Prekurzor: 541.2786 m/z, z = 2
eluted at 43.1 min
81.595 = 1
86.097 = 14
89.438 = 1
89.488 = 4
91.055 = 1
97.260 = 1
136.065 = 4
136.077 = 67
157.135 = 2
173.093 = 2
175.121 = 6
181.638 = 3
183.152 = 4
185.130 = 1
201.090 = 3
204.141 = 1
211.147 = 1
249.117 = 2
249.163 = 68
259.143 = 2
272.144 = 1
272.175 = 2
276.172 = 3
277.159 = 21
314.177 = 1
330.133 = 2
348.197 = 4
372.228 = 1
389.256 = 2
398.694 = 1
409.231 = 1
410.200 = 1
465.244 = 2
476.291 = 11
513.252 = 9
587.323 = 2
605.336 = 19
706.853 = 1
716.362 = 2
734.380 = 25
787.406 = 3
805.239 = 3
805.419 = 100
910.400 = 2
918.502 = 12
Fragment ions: immonium L/I (86.097), immonium Y (136.077), internal LA-28 (157.135), y1 (175.121), internal LA (185.130), internal AE (201.090), a2 (249.163), y2-17 (259.143), y2 (276.172), b2 (277.159), internal LAE (314.177), internal AEE (330.133), b3 (348.197), y3-17 (372.228), y3 (389.256), y4 (476.291), y5-18 (587.323), y5 (605.336), y6-18 (716.362), y6 (734.380), y7-18 (787.406), y7 (805.419), y8 (918.502)
Suggested sequence: YLAEESLTR - 0.99
Modifications: none | Error: -2.3 ppm | Precursor neutral mass: 1080.543 Da | Order not fixed by the main ion series: none

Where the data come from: Sample source (organism): Arabidopsis thaliana. Sample conditions: genotype: DCS1 overexpression (YFP tag); treatment: immunoprecipitation bait DCS1 (YFP tag). enzyme=trypsin. Acquisition details: instrument Orbitrap Fusion, fragmentation HCD.